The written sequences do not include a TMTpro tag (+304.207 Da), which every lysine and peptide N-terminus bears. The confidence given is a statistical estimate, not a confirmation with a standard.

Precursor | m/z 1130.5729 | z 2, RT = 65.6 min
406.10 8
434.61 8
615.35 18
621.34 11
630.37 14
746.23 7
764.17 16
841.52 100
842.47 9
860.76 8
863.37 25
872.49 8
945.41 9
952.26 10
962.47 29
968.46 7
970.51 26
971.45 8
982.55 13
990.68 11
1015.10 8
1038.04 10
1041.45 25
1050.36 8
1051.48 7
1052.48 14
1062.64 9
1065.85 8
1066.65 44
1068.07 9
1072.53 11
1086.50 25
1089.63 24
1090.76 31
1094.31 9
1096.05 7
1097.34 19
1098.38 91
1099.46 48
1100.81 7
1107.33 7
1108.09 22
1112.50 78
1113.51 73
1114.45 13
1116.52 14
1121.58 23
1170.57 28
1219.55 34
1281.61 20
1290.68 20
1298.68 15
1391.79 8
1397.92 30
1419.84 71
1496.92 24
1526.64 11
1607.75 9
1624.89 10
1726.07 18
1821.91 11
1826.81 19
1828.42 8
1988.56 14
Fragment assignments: 615.35 y6; 841.52 y8; 970.51 y9; 1041.45 y10; 1170.57 y11; 1298.68 y12; 1397.92 y13; 1496.92 y14; 1624.89 y15; 1726.07 y16; 1826.81 y17; 962.47 b6; 1090.76 b7; 1219.55 b8; 1290.68 b9; 1419.84 b10; 1281.61 y12-NH3; 1607.75 y15-NH3; 746.23 b4-H2O; 945.41 b6-NH3; 1072.53 b7-H2O; 1062.64 a7; 1391.79 a10; 863.37 b5 or y16++; 1121.58 parent-H2O++; 842.47 y8 13C; 971.45 y9 13C
Peptide: ETTQVVQEAEPESGAQPR (0.99)
Chemical formula: C88[13C]7H155N25[15N]2O36
Theoretical neutral mass: 2259.1304 Da
Error: +0.4 ppm
Bonds covered: 11 of 17
Measured neutral mass: 2259.131 Da

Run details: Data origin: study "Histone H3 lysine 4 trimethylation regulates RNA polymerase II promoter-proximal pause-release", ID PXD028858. The sample is from Mus musculus. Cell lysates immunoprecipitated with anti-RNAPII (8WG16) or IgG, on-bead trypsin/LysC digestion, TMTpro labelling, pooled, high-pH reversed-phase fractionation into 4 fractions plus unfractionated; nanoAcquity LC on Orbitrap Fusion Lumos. Sample conditions: strain: E14 embryonic stem cells, DPY30-mAID; material: cells; extract: immunoprecipitate; mixed conditions: vehicle (DMSO) 0 h and auxin 8 h; anti-RNA polymerase II and IgG control pull-downs. Digest: trypsin. How were the spectra acquired? On Orbitrap Fusion Lumos, using CID. The fragment scans are low resolution (about ±0.5 m/z).